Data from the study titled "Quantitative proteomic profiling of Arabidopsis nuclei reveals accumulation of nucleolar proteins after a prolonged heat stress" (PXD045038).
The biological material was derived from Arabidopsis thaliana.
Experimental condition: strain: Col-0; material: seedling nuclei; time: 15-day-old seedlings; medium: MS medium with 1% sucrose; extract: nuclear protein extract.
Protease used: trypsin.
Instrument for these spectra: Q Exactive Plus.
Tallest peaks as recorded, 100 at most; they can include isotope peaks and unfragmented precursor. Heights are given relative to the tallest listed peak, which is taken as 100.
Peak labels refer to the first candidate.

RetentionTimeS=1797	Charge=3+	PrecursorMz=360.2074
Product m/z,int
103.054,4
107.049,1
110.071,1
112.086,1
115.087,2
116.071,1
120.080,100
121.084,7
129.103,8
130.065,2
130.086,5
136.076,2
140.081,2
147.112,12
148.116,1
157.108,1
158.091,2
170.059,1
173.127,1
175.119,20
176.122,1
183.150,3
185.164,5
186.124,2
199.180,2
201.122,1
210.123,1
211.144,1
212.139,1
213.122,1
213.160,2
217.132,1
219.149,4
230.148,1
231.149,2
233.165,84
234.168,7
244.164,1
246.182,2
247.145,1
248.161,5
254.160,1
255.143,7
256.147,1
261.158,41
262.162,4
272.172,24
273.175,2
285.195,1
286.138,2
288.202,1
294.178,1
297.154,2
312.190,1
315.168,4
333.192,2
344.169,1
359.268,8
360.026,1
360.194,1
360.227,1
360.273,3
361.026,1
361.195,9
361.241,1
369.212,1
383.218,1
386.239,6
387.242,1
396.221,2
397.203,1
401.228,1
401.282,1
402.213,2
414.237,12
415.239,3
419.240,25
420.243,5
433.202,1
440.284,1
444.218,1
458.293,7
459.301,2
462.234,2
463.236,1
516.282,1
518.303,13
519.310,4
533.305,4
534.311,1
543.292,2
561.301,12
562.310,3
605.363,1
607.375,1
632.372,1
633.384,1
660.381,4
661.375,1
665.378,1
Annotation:
175.119  y1+ +R
272.172  y2+ +P
419.240  y3+ +F
210.123  y3++
518.303  y4+ +V
665.378  y5+ +F
333.192  y5++
186.124  b2+ +KG
315.168  b3+ +E
414.237  b4+ +V
561.301  b5+ +F
660.381  b6+ +V
157.108  y1-H2O+
158.091  y1-NH3+
254.160  y2-H2O+
255.143  y2-NH3+
401.228  y3-H2O+
402.213  y3-NH3+
297.154  b3-H2O+
396.221  b4-H2O+
397.203  b4-NH3+
543.292  b5-H2O+
386.239  a4+
533.305  a5+
219.149  internal VF-CO
247.145  internal VF
286.138  internal GEV
112.086  imm. R-NH3
120.080  imm. F
121.084  imm. F iso1
176.122  y1+ iso1
256.147  y2-NH3+ iso1
273.175  y2+ iso1
387.242  a4+ iso1
415.239  b4+ iso1
420.243  y3+ iso1
519.310  y4+ iso1
534.311  a5+ iso1
562.310  b5+ iso1
Sequence: KGEVFVFPR, probability 99%
PTMs: none
Elemental formula: C52H79N13O12
Precursor error: +3.0 ppm
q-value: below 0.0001
Protein: Germin-like protein subfamily 2 member 4 (GLP10, Q9M263)
Location: 142-150
Taxon: Arabidopsis thaliana
Neutral mass: 1077.600 Da